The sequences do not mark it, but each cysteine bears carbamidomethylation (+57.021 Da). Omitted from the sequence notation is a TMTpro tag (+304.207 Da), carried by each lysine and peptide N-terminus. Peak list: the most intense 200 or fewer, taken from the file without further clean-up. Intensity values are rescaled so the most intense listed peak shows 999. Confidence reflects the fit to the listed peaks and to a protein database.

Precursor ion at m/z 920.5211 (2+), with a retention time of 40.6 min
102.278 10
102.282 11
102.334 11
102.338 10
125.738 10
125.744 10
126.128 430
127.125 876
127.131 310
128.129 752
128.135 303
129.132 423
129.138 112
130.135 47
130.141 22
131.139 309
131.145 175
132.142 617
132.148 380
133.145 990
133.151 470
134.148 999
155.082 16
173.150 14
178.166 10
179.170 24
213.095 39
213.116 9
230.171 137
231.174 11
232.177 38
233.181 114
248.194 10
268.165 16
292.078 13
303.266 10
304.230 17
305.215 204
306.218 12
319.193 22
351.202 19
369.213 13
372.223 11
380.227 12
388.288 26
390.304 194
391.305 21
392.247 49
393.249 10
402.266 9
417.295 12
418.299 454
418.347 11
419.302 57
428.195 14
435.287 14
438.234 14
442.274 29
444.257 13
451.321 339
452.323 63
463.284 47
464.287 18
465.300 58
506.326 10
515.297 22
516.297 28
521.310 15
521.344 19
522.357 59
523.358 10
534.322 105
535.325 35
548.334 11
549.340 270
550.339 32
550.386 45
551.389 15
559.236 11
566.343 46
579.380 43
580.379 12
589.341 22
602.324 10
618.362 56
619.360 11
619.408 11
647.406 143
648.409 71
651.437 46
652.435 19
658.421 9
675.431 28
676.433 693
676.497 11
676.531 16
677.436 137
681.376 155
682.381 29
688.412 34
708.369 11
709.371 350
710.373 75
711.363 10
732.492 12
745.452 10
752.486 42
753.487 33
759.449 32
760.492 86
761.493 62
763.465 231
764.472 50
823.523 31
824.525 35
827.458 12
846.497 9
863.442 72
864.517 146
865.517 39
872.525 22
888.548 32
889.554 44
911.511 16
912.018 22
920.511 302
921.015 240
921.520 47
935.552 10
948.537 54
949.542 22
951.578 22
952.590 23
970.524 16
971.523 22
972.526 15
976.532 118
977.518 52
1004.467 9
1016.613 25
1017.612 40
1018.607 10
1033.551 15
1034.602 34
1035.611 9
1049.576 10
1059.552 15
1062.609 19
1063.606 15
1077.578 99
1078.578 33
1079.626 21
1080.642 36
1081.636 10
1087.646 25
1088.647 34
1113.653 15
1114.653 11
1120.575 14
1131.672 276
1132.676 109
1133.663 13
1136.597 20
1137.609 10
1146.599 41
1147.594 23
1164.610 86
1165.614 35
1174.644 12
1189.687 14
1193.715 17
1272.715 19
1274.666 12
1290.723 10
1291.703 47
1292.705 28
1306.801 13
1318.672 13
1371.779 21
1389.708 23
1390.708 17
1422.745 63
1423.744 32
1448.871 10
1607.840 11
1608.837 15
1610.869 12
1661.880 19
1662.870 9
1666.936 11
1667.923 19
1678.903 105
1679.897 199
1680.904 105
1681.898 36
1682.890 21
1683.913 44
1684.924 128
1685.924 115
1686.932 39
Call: IMCPGLTSPGAK
Estimated probability: 0.99
Modified residues: only the fixed ones; Calculated mass: 1839.0244 Da; Explained intensity: 74%; Backbone bonds with an ion: 10 of 11; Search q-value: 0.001; Order taken from the database: P4-G5
Fragment annotation:
| m/z | ion |
|---|---|
| 126.128 | reporter |
| 127.125 | reporter |
| 127.131 | reporter |
| 128.129 | reporter |
| 128.135 | reporter |
| 129.132 | reporter |
| 129.138 | reporter |
| 130.135 | reporter |
| 130.141 | reporter |
| 131.139 | reporter |
| 131.145 | reporter |
| 132.142 | reporter |
| 132.148 | reporter |
| 133.145 | reporter |
| 133.151 | reporter |
| 134.148 | reporter |
| 155.082 | internal PG |
| 268.165 | internal PGL |
| 292.078 | internal MC |
| 305.215 | whole tag |
| 306.218 | whole tag iso1 |
| 369.213 | internal PGLT |
| 390.304 | a1 |
| 391.305 | a1 iso1 |
| 418.299 | b1 |
| 419.302 | b1 iso1 |
| 428.195 | internal CPGL |
| 451.321 | y1 |
| 452.323 | y1 iso1 |
| 521.344 | a2 |
| 522.357 | y2 |
| 523.358 | y2 iso1 |
| 549.340 | b2 |
| 550.339 | b2 iso1 |
| 566.343 | y9(2+) |
| 579.380 | y3 |
| 580.379 | y3 iso1 |
| 658.421 | y4-H2O |
| 676.433 | y4 |
| 677.436 | y4 iso1 |
| 681.376 | a3 |
| 682.381 | a3 iso1 |
| 709.371 | b3 |
| 710.373 | b3 iso1 |
| 745.452 | y5-H2O |
| 763.465 | y5 |
| 764.472 | y5 iso1 |
| 846.497 | y6-H2O |
| 863.442 | b5 |
| 864.517 | y6 |
| 865.517 | y6 iso1 |
| 911.511 | precursor-H2O(2+) |
| 912.018 | precursor-H2O(2+) iso1 |
| 948.537 | a6 |
| 949.542 | a6 iso1 |
| 976.532 | b6 |
| 1016.613 | y8-H2O |
| 1049.576 | a7 |
| 1077.578 | b7 |
| 1078.578 | b7 iso1 |
| 1113.653 | y9-H2O |
| 1114.653 | y9-H2O iso1 |
| 1131.672 | y9 |
| 1132.676 | y9 iso1 |
| 1146.599 | b8-H2O |
| 1147.594 | b8-H2O iso1 |
| 1164.610 | b8 |
| 1165.614 | b8 iso1 |
| 1274.666 | y10-NH3 |
| 1291.703 | y10 |
| 1292.705 | y10 iso1 |
| 1422.745 | y11 |
| 1423.744 | y11 iso1 |

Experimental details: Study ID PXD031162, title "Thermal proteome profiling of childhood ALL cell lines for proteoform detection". The sample is from Homo sapiens. Sample details: material: cells; health: childhood B cell precursor acute lymphoblastic leukemia; extract: soluble protein after heat treatment; fraction: 57. Peptides were generated by digestion with trypsin. MS/MS on Q Exactive HF, fragmentation by HCD.